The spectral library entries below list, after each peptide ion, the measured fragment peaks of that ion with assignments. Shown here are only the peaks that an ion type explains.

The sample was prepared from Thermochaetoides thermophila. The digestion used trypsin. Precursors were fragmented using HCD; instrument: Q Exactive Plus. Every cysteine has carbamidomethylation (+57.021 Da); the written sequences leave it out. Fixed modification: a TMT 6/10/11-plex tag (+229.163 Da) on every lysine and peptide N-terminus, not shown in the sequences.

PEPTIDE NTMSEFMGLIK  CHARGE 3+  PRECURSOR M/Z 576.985
- 102.0548 | 0.028 "immonium E"
- 104.0527 | 0.172 "immonium M"
- 120.0805 | 0.470 "immonium F"
- 143.1176 | 0.043 "internal GL-CO"
- 171.1125 | 0.020 "internal GL"
- 189.0688 | 0.032 "internal MG"
- 199.0711 | 0.028 "internal SE-H2O"
- 217.0814 | 0.025 "internal SE"
- 230.1697 | 0.080 "intact tag"
- 245.1830 | 0.016 "y2++"
- 251.1205 | 0.035 "internal FM-CO"
- 279.1154 | 0.019 "internal FM"
- 302.1524 | 0.027 "internal MGL"
- 336.1366 | 0.029 "internal FMG"
- 344.2120 | 0.036 "b1"
- 359.2485 | 0.011 "y1-NH3"
- 376.2747 | 0.802 "y1"
- 417.2645 | 0.011 "a2"
- 445.2598 | 0.091 "b2"
- 489.3587 | 0.918 "y2"
- 548.3054 | 0.016 "a3"
- 602.4429 | 0.159 "y3"
- 635.3369 | 0.011 "a4"
- 645.3220 | 0.098 "b4-H2O"
- 659.4642 | 0.752 "y4"
- 663.3326 | 0.138 "b4"
- 764.3806 | 0.113 "a5"
- 774.3652 | 0.068 "b5-H2O"
- 790.5050 | 0.135 "y5"
- 792.3748 | 1.000 "b5"
- 911.4485 | 0.096 "a6"
- 921.4333 | 0.039 "b6-H2O"
- 937.5746 | 0.017 "y6"
- 939.4433 | 0.531 "b6"
- 1042.4896 | 0.010 "a7"
- 1070.4834 | 0.071 "b7"
- 1127.5046 | 0.292 "b8"
- 1212.5934 | 0.012 "a9"
- 1240.5903 | 0.032 "b9"
Posterior probability: 99%

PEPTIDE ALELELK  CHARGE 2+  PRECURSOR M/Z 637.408
- 230.1697 | 1.000 "intact tag"
- 273.2118 | 0.182 "a1"
- 301.2064 | 0.442 "b1"
- 376.2748 | 0.551 "y1"
- 386.2961 | 0.076 "a2"
- 414.2903 | 0.252 "b2"
- 489.3589 | 0.444 "y2"
- 515.3388 | 0.099 "a3"
- 543.3332 | 0.523 "b3"
- 618.4018 | 0.283 "y3"
- 628.4061 | 0.125 "prec-H2O++"
- 656.4166 | 0.276 "b4"
- 731.4850 | 0.395 "y4"
- 785.4605 | 0.550 "b5"
- 842.5146 | 0.052 "y5-H2O"
- 860.5286 | 0.309 "y5"
- 870.5463 | 0.038 "a6"
- 898.5439 | 0.215 "b6"
- 973.6122 | 0.393 "y6"
Posterior probability: 99%